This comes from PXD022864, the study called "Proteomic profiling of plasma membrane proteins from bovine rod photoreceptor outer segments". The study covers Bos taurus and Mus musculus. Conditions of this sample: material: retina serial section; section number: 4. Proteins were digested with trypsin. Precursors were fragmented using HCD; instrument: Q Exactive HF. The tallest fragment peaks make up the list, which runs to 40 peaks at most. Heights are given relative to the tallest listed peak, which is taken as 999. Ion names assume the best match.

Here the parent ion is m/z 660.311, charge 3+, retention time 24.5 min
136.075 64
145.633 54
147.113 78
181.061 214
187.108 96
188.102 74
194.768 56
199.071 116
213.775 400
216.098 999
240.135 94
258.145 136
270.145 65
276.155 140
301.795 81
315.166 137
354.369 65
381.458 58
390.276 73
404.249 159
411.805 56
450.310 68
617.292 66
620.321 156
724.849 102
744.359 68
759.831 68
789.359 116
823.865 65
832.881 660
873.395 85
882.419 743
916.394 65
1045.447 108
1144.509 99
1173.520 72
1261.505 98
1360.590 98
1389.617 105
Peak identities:
ion	m/z
b2	216.098
y15 2+	882.419
y14 2+	832.881
y3	404.249
y5	620.321
y2	276.155
b3	315.166
y2-H2O	258.145
b2-NH3	199.071
y13 2+	789.359
y12 2+	724.849
int. VS	187.108
y1	147.113
a2	188.102
y14-H2O 2+	823.865
Best match: SQVSEEEGREVESEKEK [high]
Modifications: none | Elemental formula: C79H131N23O36 | Calculated monoisotopic mass: 1977.9127 Da | Share of listed intensity explained: 62% | Source protein: Protein 4.1 (Epb41, P48193) | Residues: 94-110 | Species: Mus musculus | Observed mass: 1977.911 Da | Stretches of unproven order: S1-Q2, E6-E12, S13-E14